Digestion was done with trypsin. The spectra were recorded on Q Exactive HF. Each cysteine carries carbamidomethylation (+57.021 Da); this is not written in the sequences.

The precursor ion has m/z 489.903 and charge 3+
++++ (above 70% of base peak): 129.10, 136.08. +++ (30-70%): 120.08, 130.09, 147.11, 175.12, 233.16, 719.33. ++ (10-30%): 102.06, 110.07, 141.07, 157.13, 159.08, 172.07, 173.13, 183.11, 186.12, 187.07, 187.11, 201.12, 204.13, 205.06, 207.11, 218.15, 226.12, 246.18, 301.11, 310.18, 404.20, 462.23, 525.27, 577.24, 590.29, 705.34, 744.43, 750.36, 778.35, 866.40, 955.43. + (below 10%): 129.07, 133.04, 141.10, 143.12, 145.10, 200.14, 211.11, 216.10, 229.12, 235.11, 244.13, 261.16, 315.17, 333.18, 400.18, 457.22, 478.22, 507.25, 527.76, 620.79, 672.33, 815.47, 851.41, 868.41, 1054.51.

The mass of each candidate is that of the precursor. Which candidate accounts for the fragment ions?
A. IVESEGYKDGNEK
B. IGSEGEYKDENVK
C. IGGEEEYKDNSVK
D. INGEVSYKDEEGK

INGEVSYKDEEGK (D). Matching b and y ions: 2 for A, 2 for B, 3 for C and 12 for D.

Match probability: 99%
Peak assignments: imm E at 102.06 | y1-H2O at 129.10 | y1-NH3 at 130.09 | imm Y at 136.08 | y1 at 147.11 | y2-H2O at 186.12 | y2-NH3 at 187.11 | a2 at 200.14 | y2 at 204.13 | b2-NH3 at 211.11 | int NGE at 301.11 | y3-H2O at 315.17 | y3 at 333.18 | int NGEV at 400.18 | y4 at 462.23 | y8++ at 478.22 | y9++ at 527.76 | y5 at 577.24 | y11++ at 620.79 | y6 at 705.34 | y7 at 868.41 | y8 at 955.43 | y9 at 1054.51